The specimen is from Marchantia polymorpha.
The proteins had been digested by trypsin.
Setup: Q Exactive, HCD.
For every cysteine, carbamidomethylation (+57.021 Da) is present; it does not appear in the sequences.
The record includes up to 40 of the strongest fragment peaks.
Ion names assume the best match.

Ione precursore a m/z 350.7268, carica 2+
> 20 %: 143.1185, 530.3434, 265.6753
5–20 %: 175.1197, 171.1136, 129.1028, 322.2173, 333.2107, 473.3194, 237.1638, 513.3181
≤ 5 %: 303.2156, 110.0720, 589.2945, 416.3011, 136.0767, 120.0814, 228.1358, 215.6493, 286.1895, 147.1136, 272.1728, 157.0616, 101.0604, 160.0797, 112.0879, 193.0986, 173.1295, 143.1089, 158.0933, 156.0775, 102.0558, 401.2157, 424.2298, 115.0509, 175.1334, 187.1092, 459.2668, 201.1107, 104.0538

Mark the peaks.
immonium R-NH3 (112.0879), internal GG (115.0509), a2+ (143.1185), y1-NH3+ (158.0933), b2+ (171.1136), y1+ (175.1197), b3+ (228.1358), y4++ (237.1638), y5++ (265.6753), y2-NH3+ (286.1895), y2+ (303.2156), y6++ (322.2173), y3+ (416.3011), y4+ (473.3194), y5-NH3+ (513.3181), y5+ (530.3434)

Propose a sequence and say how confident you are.
GLGGLKR [firm, 99%]